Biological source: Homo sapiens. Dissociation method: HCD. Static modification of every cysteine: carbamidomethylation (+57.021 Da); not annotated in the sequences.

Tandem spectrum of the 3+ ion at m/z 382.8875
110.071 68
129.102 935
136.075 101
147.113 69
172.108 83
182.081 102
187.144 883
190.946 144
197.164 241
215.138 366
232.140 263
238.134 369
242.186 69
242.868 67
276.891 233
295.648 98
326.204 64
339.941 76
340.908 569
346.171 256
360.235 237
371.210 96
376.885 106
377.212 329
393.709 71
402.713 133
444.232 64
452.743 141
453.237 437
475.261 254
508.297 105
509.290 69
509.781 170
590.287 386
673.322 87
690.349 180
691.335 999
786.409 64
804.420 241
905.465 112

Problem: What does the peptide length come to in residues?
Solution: It contains 10 residues.

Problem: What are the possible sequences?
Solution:
1) KITITN(deam)DKGR (99%)

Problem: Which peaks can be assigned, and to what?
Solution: {"y3-17^2+": 172.108, "internal-IT-28": 187.144, "internal-IT": 215.138, "y2": 232.140, "y4^2+": 238.134, "b2": 242.186, "y5^2+": 295.648, "b3-17": 326.204, "y6^2+": 346.171, "y3": 360.235, "parent-18^3+": 376.885, "parent-17^3+": 377.212, "y7-18^2+": 393.709, "y7^2+": 402.713, "y8-18^2+": 444.232, "y8^2+": 453.237, "y4": 475.261, "y9^2+": 509.781, "y5": 590.287, "y6-18": 673.322, "y6": 691.335, "y7-18": 786.409, "y7": 804.420, "y8": 905.465}

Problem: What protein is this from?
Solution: Heat shock-related 70 kDa protein 2 (HSPA2, P54652), residues 503 to 512 (shared; other genes: 5).

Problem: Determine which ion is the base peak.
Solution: At m/z 691.335: y6, corresponding to the last 6 residues (TNDKGR), charge 1+.